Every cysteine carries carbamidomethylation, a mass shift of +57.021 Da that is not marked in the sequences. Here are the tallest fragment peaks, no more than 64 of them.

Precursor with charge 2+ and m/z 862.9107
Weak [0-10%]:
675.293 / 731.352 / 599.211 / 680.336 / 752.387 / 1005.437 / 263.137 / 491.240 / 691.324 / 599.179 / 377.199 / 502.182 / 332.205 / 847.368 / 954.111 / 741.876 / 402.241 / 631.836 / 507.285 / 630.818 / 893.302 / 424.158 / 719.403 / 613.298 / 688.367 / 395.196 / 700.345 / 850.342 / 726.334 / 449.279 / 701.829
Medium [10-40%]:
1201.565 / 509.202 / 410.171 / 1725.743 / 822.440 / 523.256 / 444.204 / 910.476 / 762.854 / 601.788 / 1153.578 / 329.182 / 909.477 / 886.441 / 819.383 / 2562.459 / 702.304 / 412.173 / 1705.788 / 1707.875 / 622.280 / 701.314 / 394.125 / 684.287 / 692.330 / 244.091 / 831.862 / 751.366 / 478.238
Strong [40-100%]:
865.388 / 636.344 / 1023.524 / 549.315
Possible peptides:
#1 SIQDEENSSVSFLNR | 0.99
Mods: none
Elemental formula: C71H113N21O29
Monoisotopic mass: 1723.8013 Da
Error: +3.2 ppm
Explained intensity: 31%
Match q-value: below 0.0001
Protein match: ER membrane protein complex subunit 1 (emc1, O13981)
Species: Schizosaccharomyces pombe
Measured neutral mass: 1723.807 Da
Residues the ladder does not order: S9-V10, L13-R15
Peak labels:
402.241 y3
549.315 y4
636.344 y5
822.440 y7
909.477 y8
1023.524 y9
762.854 y13^2
819.383 y14^2
329.182 b3
444.204 b4
702.304 b6
684.287 b6-18

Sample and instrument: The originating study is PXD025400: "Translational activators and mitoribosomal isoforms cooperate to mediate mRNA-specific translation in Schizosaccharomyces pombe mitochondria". The sample is from Schizosaccharomyces pombe 927. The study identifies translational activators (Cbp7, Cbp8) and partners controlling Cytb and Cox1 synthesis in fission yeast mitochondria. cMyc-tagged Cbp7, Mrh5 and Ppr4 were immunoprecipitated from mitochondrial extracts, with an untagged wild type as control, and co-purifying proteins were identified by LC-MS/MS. Anti-cMyc immunoprecipitation from mitochondria (Mg2+), short SDS-PAGE migration, Coomassie staining, in-gel trypsin digestion; nanoElute C18 Aurora column 100 min gradient, timsTOF Pro PASEF DDA, m/z 100-1700. Sample conditions: material: mitochondria; extract: anti-cMyc immunoprecipitate. The peptides result from digestion with trypsin. MS instrument: timsTOF Pro.